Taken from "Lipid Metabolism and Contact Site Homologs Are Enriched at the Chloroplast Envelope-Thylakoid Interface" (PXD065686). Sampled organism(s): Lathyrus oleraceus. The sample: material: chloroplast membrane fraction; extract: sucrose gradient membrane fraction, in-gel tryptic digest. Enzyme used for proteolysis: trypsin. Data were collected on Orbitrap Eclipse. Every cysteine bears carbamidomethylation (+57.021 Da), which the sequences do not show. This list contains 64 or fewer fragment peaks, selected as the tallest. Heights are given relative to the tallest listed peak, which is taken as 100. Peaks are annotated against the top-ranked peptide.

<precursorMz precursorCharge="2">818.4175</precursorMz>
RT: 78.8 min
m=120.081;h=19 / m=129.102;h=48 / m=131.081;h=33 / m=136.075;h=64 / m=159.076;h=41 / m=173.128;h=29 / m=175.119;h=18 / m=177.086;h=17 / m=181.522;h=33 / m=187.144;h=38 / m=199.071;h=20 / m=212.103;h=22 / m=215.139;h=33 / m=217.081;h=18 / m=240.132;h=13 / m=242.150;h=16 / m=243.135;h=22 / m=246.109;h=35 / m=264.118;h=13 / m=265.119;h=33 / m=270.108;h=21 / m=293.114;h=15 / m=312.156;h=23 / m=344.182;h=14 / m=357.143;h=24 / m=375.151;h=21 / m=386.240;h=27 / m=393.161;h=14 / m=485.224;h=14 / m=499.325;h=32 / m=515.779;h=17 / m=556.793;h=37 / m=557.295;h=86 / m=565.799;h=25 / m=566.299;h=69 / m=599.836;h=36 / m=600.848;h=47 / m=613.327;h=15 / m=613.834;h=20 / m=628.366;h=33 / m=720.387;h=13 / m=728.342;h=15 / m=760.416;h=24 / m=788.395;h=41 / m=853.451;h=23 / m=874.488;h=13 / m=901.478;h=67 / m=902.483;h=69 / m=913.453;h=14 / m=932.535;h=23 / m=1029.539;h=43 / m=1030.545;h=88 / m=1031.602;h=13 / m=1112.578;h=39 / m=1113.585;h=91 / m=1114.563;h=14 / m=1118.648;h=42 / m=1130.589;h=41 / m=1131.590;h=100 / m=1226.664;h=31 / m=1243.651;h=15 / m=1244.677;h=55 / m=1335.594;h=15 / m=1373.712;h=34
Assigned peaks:
177.09,y2
264.12,y3
393.16,y4
386.24,b4
499.33,b5
628.37,b6
788.40,b7
901.48,b8
1029.54,b9
1130.59,b10
565.80,b10 2+
159.08,y2-H2O
246.11,y3-H2O
375.15,y4-H2O
1112.58,b10-H2O
556.79,b10-H2O 2+
613.33,b11-H2O 2+
613.83,b11-NH3 2+
344.18,internal TIE
902.48,b8 isotope
Interpretation: KASVLECIQTIESAS
Match confidence: 99%
Molecular formula: C68H118N18O26S
Calculated mass: 1634.8185 Da
Precursor error: +1.2 ppm
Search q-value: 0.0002
Source protein: Uncharacterized protein (KIW84_071393, A0A9D4VKF0)
Location: 319-333
Measured neutral mass: 1634.820 Da